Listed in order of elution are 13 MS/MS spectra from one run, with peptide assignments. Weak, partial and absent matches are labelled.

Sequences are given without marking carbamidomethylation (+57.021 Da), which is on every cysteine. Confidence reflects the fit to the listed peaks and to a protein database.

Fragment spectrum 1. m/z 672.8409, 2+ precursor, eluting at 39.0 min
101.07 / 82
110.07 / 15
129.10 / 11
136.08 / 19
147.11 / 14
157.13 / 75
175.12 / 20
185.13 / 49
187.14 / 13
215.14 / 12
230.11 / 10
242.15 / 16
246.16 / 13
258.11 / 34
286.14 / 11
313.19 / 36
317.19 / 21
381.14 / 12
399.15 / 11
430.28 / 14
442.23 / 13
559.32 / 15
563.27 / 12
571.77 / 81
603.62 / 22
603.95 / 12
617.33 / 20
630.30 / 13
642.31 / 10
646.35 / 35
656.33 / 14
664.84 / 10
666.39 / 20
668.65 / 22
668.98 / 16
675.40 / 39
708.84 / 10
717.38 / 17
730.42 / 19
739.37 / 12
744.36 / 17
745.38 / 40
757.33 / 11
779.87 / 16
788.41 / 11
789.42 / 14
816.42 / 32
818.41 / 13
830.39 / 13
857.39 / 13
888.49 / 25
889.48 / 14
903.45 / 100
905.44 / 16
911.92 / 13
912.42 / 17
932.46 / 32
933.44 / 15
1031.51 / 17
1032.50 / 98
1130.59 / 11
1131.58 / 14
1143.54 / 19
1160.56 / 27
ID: ALQES[Formyl]AASELAAR - possible, 55%; else ALQESAAS[Formyl]ELAAR - unlikely, 5%
These differ only in where the modification sits.
Labelled peaks (first sequence): 175.12 = y_1 | 246.16 = y_2 | 317.19 = y_3 | 430.28 = y_4 | 559.32 = y_5 | 646.35 = y_6 | 717.38 = y_7 | 903.45 = y_9 | 1032.50 = y_10 | 1160.56 = y_11 | 185.13 = b_2 | 313.19 = b_3 | 442.23 = b_4 | 1143.54 = y_11-NH3 | 571.77 = y_11-H2O++ | 157.13 = a_2 | 230.11 = AAS internal | 242.15 = LQ internal | 258.11 = QE internal | 101.07 = Q immonium

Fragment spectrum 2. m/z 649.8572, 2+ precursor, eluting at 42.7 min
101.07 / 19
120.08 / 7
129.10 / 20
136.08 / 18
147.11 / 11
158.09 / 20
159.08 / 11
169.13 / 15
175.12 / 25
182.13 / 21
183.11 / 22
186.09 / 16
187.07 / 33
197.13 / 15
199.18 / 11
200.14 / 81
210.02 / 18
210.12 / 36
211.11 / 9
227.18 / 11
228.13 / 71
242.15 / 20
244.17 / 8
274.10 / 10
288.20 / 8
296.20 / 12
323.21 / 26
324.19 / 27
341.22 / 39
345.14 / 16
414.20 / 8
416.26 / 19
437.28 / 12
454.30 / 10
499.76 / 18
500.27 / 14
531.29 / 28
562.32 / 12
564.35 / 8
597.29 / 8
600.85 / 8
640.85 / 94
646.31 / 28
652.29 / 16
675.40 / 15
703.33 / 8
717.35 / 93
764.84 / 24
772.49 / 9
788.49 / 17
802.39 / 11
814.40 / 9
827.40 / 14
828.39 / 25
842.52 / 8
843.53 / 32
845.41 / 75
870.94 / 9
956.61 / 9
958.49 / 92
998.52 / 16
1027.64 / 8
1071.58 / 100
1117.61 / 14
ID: QVILQADDQLR - confident, 99%
Calculated monoisotopic mass: 1297.6990 Da | Order taken from the database: Q1-V2
Labelled peaks: 175.12 = y_1 | 288.20 = y_2 | 416.26 = y_3 | 531.29 = y_4 | 646.31 = y_5 | 717.35 = y_6 | 845.41 = y_7 | 958.49 = y_8 | 1071.58 = y_9 | 228.13 = b_2 | 341.22 = b_3 | 454.30 = b_4 | 158.09 = y_1-NH3 | 827.40 = y_7-H2O | 828.39 = y_7-NH3 | 414.20 = y_7-H2O++ | 210.12 = b_2-H2O | 211.11 = b_2-NH3 | 323.21 = b_3-H2O | 324.19 = b_3-NH3 | 437.28 = b_4-NH3 | 564.35 = b_5-H2O | 101.07 = a_1 | 200.14 = a_2 | 640.85 = parent-H2O++ | 159.08 = AD-CO internal | 187.07 = AD internal | 199.18 = IL-CO internal | 227.18 = IL internal | 242.15 = LQ internal

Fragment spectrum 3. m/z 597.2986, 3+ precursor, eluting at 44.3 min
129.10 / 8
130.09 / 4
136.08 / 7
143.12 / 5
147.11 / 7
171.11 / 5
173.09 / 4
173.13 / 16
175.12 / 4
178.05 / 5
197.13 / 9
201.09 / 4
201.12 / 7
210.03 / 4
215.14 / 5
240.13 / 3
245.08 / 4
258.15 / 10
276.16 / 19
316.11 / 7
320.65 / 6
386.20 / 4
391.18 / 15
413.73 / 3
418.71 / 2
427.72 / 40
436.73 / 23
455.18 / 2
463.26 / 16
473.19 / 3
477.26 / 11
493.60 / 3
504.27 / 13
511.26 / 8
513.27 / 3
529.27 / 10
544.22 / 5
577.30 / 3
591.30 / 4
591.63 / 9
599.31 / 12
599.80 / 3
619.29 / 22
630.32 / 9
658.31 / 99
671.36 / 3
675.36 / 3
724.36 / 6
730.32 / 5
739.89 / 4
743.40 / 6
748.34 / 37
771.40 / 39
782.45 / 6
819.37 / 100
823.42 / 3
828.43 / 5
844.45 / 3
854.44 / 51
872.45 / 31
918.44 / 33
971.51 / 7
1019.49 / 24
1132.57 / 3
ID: RAAETELTVAEDLDEK - confident, 99%
Calculated monoisotopic mass: 1788.8741 Da | Order taken from the database: R1-T5
Labelled peaks: 147.11 = y_1 | 276.16 = y_2 | 391.18 = y_3 | 504.27 = y_4 | 619.29 = y_5 | 748.34 = y_6 | 819.37 = y_7 | 918.44 = y_8 | 1019.49 = y_9 | 1132.57 = y_10 | 529.27 = b_5 | 658.31 = b_6 | 771.40 = b_7 | 386.20 = b_7++ | 872.45 = b_8 | 436.73 = b_8++ | 971.51 = b_9 | 129.10 = y_1-H2O | 130.09 = y_1-NH3 | 258.15 = y_2-H2O | 730.32 = y_6-H2O | 511.26 = b_5-H2O | 320.65 = b_6-H2O++ | 854.44 = b_8-H2O | 427.72 = b_8-H2O++ | 477.26 = b_9-H2O++ | 513.27 = b_10-NH3++ | 577.30 = b_11-H2O++ | 630.32 = a_6 | 743.40 = a_7 | 844.45 = a_8 | 591.30 = parent-H2O+++ | 143.12 = VA-CO internal | 171.11 = VA internal | 173.09 = AE-CO internal | 173.13 = TV-CO internal | 197.13 = LT-H2O internal | 201.09 = AE internal | 201.12 = TV internal | 215.14 = LT internal | 245.08 = ED internal | 316.11 = AED internal | 473.19 = EDLD internal

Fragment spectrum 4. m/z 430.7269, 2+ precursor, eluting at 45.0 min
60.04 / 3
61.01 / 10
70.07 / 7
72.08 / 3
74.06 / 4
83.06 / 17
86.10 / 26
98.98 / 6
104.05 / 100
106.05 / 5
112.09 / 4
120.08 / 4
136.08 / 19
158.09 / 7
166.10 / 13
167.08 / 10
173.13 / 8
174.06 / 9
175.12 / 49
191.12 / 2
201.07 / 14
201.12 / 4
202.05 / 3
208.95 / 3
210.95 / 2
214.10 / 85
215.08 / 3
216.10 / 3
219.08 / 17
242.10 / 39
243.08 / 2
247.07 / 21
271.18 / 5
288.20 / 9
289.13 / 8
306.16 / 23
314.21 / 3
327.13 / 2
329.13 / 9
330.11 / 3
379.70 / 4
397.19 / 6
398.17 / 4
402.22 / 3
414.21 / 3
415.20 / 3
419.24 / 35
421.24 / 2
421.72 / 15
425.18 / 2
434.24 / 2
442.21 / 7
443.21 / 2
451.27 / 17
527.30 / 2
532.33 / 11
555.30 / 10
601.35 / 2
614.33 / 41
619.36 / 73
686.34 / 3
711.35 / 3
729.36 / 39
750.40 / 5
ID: not identified

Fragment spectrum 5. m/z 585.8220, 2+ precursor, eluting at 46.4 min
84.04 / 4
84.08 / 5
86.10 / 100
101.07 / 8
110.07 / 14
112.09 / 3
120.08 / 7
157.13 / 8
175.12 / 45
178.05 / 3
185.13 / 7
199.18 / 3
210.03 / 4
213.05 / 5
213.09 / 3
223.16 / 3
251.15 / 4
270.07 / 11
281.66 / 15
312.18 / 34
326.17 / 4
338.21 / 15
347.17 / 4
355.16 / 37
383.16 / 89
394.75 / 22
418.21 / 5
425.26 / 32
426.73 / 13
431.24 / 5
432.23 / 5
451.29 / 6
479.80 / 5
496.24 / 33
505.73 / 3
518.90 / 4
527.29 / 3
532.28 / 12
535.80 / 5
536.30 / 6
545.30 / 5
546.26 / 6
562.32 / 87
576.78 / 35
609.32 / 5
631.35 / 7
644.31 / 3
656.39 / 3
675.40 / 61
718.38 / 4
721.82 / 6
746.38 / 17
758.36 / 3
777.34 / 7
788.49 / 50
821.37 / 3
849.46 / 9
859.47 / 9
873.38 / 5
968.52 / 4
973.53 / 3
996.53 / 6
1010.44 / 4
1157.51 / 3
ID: DN[Ammonia-loss]GILLHIHR - likely, 75%
Labelled peaks: 175.12 = y_1 | 312.18 = y_2 | 425.26 = y_3 | 562.32 = y_4 | 675.40 = y_5 | 338.21 = y_5++ | 788.49 = y_6 | 394.75 = y_6++ | 451.29 = y_7++ | 479.80 = y_8++ | 213.05 = b_2 | 270.07 = b_3 | 383.16 = b_4 | 496.24 = b_5 | 609.32 = b_6 | 746.38 = b_7 | 859.47 = b_8 | 996.53 = b_9 | 545.30 = y_4-NH3 | 355.16 = a_4 | 223.16 = LH-CO internal | 251.15 = LH internal | 86.10 = L/I immonium | 110.07 = H immonium | 112.09 = R-NH3 immonium

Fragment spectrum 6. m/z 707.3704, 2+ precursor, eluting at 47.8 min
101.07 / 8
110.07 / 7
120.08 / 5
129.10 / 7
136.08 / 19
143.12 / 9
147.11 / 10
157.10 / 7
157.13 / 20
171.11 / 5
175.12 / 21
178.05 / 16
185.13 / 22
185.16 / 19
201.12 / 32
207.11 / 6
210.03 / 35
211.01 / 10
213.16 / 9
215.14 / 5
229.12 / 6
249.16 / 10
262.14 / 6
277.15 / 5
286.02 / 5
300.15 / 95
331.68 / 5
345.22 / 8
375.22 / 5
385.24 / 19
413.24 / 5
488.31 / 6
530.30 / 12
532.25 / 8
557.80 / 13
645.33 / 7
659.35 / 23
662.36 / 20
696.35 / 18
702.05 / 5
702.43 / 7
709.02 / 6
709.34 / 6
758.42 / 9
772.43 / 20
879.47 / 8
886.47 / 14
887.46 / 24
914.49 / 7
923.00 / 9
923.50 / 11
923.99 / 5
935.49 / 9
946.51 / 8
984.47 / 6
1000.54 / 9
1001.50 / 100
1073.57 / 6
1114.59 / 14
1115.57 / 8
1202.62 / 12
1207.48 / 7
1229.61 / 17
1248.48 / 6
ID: LADINN[Deamidated]LENAGIR - possible, 55%; else LADIN[Deamidated]NLENAGIR - possible, 40%
These differ only in where the modification sits.
Labelled peaks (first sequence): 175.12 = y_1 | 345.22 = y_3 | 530.30 = y_5 | 659.35 = y_6 | 772.43 = y_7 | 887.46 = y_8 | 1001.50 = y_9 | 1114.59 = y_10 | 557.80 = y_10++ | 1229.61 = y_11 | 185.13 = b_2 | 300.15 = b_3 | 413.24 = b_4 | 984.47 = y_9-NH3 | 157.13 = a_2 | 385.24 = a_4 | 143.12 = GI-CO internal | 171.11 = GI internal | 201.12 = DI-CO internal | 229.12 = DI internal

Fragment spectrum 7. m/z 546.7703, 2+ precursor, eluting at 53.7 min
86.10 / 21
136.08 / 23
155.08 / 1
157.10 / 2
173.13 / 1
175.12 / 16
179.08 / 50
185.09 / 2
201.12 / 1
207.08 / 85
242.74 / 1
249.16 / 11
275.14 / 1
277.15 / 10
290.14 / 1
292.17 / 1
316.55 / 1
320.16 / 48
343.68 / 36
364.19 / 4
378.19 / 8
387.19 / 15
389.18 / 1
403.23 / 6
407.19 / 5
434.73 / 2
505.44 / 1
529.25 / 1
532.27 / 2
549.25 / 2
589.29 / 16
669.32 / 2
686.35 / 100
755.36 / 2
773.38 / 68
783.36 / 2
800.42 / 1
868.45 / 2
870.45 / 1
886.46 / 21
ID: [Carbamyl]-YLSPGELDR - probable, 85%
Calculated monoisotopic mass: 1091.5247 Da | Order taken from the database: none
Labelled peaks: 175.12 = y_1 | 290.14 = y_2 | 403.23 = y_3 | 532.27 = y_4 | 589.29 = y_5 | 686.35 = y_6 | 343.68 = y_6++ | 773.38 = y_7 | 387.19 = y_7++ | 886.46 = y_8 | 207.08 = b_1 | 320.16 = b_2 | 407.19 = b_3 | 669.32 = y_6-NH3 | 755.36 = y_7-H2O | 378.19 = y_7-H2O++ | 868.45 = y_8-H2O | 434.73 = y_8-H2O++ | 389.18 = b_3-H2O | 179.08 = a_1 | 292.17 = a_2 | 155.08 = PG internal | 157.10 = SP-CO internal | 173.13 = LS-CO internal | 185.09 = SP internal | 201.12 = LS internal | 86.10 = L/I immonium | 136.08 = Y immonium

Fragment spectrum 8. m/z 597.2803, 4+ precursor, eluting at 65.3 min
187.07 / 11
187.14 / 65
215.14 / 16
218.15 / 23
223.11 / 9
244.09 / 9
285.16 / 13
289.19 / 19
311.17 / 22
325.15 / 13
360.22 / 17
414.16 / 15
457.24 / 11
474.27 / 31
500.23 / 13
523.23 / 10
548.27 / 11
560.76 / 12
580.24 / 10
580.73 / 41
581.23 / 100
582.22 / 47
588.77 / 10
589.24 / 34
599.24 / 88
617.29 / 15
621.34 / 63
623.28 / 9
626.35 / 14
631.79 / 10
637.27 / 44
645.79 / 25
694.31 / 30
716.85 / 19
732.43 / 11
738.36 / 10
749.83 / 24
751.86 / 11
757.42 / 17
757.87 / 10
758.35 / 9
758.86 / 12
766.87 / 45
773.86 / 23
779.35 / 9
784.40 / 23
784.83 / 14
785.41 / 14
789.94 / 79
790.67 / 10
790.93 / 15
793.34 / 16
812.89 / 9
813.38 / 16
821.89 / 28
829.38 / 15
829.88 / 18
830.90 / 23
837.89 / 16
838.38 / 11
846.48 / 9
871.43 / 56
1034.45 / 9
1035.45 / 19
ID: QGPSNDIQGLELPQSYFNAAAK, carrying a potassium ion in place of a proton (+37.956 Da) at an undetermined site - possible, 40%
Labelled peaks: 218.15 = y_2 | 289.19 = y_3 | 360.22 = y_4 | 474.27 = y_5 | 621.34 = y_6 | 311.17 = y_6++ | 784.40 = y_7 | 871.43 = y_8 | 773.86 = y_14++ | 837.89 = y_15++ | 599.24 = b_6 | 457.24 = y_5-NH3 | 829.38 = y_15-NH3++ | 581.23 = b_6-H2O | 582.22 = b_6-NH3 | 694.31 = b_7-H2O | 414.16 = PSND internal | 623.28 = PQSYF internal | 829.88 = y_15-NH3++ isotope

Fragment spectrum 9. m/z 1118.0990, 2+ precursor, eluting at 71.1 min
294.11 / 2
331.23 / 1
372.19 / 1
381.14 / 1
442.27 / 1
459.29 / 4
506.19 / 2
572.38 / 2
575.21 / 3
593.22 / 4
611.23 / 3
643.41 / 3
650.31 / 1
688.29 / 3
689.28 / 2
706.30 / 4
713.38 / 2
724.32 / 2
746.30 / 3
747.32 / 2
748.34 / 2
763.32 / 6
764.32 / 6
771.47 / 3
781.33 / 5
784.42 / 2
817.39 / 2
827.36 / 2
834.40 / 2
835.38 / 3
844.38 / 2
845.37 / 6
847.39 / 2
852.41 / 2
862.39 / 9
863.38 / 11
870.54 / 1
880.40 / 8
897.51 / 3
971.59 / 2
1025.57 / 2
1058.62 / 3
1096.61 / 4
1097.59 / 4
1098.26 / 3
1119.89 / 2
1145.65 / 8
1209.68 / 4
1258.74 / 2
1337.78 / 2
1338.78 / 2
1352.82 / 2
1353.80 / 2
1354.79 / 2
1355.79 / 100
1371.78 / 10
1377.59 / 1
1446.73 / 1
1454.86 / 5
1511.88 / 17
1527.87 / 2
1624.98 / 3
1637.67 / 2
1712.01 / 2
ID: no peptide assigned

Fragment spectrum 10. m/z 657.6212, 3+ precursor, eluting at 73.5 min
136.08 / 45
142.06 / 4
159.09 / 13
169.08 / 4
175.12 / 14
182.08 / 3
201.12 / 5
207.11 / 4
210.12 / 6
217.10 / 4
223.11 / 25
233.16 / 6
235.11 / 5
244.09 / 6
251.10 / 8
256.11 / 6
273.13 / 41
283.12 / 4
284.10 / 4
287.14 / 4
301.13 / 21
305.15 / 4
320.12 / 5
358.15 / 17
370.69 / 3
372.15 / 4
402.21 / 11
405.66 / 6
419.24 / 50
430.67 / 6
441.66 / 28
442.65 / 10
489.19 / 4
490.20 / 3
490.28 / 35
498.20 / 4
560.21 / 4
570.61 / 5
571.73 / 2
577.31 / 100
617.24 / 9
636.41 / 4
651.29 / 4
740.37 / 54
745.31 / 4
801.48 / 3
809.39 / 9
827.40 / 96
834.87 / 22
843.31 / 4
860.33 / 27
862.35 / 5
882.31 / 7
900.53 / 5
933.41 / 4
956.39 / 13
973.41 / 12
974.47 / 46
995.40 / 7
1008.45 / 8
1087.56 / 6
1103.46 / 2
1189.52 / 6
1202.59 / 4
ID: NWGMQQDLFSYSAPFR + an aluminium ion in place of three protons (+23.958 Da) (site open) - probable, 90%
Labelled peaks: 175.12 = y_1 | 419.24 = y_3 | 210.12 = y_3++ | 490.28 = y_4 | 577.31 = y_5 | 740.37 = y_6 | 370.69 = y_6++ | 827.40 = y_7 | 974.47 = y_8 | 1087.56 = y_9 | 301.13 = b_2 | 358.15 = b_3 | 489.19 = b_4 | 617.24 = b_5 | 745.31 = b_6 | 402.21 = y_3-NH3 | 809.39 = y_7-H2O | 283.12 = b_2-H2O | 284.10 = b_2-NH3 | 273.13 = a_2 | 207.11 = FS-CO internal | 217.10 = FS-H2O internal | 223.11 = SY-CO internal | 235.11 = FS internal | 251.10 = SY internal | 136.08 = Y immonium | 159.09 = W immonium

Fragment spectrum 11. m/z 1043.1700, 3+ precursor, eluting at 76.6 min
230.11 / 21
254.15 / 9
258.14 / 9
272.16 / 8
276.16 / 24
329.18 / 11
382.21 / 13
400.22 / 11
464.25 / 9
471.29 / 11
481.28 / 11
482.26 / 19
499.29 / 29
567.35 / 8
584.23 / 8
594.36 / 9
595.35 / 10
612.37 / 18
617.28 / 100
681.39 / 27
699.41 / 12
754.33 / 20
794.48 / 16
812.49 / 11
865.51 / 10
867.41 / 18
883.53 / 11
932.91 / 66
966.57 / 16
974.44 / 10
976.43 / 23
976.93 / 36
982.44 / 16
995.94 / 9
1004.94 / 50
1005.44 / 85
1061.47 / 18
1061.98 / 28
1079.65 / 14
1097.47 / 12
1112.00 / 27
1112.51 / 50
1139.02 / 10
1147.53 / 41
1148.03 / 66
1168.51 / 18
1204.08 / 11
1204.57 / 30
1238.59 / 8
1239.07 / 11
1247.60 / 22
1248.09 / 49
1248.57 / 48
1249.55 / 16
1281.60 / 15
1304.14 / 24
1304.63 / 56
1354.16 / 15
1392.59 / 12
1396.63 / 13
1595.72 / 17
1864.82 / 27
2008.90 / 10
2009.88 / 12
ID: unidentified

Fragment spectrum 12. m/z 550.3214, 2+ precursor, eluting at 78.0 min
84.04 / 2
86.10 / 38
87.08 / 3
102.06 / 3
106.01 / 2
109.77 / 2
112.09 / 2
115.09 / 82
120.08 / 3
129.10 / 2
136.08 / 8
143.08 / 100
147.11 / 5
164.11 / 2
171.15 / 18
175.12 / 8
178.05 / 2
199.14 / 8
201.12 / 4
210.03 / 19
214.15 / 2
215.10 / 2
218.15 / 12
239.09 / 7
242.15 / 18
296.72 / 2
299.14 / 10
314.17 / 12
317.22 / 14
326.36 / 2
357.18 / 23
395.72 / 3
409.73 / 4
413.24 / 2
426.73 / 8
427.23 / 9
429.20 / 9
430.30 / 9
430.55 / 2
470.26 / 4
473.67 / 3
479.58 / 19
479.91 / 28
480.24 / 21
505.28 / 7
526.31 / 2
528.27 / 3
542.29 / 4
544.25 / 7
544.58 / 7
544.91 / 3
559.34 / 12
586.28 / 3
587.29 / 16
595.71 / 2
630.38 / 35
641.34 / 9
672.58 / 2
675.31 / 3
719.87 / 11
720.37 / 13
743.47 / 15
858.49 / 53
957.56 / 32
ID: [Carbamyl]-VVDLAEIVAK - probable, 85%
Calculated monoisotopic mass: 1098.6285 Da | Order taken from the database: none
Labelled peaks: 147.11 = y_1 | 218.15 = y_2 | 317.22 = y_3 | 430.30 = y_4 | 559.34 = y_5 | 630.38 = y_6 | 743.47 = y_7 | 858.49 = y_8 | 957.56 = y_9 | 143.08 = b_1 | 242.15 = b_2 | 357.18 = b_3 | 470.26 = b_4 | 129.10 = y_1-H2O | 201.12 = y_2-NH3 | 115.09 = a_1 | 214.15 = a_2 | 215.10 = VD internal | 314.17 = LAE internal | 413.24 = AEIV internal | 429.20 = DLAE internal | 84.04 = E-H2O immonium | 86.10 = L/I immonium | 102.06 = E immonium

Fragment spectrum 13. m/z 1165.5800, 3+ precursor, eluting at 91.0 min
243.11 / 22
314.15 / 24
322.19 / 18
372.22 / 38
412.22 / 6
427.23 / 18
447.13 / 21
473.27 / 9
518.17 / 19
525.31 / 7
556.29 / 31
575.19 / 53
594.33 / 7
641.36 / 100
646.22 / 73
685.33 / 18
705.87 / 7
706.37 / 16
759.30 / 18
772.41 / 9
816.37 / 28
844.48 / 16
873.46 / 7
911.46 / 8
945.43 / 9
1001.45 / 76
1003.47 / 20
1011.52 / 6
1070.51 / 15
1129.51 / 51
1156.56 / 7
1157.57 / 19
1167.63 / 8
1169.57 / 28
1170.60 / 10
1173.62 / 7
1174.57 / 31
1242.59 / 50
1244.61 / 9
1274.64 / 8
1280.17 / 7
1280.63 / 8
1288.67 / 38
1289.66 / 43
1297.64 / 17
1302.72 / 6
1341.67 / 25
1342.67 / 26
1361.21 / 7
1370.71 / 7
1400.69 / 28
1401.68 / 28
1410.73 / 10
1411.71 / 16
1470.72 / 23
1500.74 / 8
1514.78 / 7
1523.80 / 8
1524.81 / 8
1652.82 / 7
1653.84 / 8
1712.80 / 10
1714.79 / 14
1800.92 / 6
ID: NQALQQM[Oxidation]QQVQLLELNQEVIQGQMESFFR at M+1 - probable, 90%
Calculated monoisotopic mass: 3492.7130 Da | Order taken from the database: N1-Q2, Q5-L15, N16-Q17, G22-Q23, S26-F27, F28-R29
Labelled peaks: 322.19 = y_2 | 556.29 = y_4 | 685.33 = y_5 | 816.37 = y_6 | 1001.45 = y_8 | 1129.51 = y_9 | 1242.59 = y_10 | 1341.67 = y_11 | 1470.72 = y_12 | 1712.80 = y_14 | 243.11 = b_2 | 314.15 = b_3 | 427.23 = b_4 | 1342.67 = y_11 isotope

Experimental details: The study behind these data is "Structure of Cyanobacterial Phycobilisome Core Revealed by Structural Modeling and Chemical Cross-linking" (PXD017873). The sample was taken from Synechocystis sp. PCC 6803 substr. GT-S. The study aims to model the structure of the cyanobacterial phycobilisome core and its coupling to the photosystems. Isolated phycobilisome core preparations were cross-linked with an isotope-coded cross-linker, and the cross-links were identified by mass spectrometry. The cross-link restraints were combined with homology modeling. Sample details: treatment: BS3 chemical cross-linking. Digest: trypsin. Spectrometer: Q Exactive HF.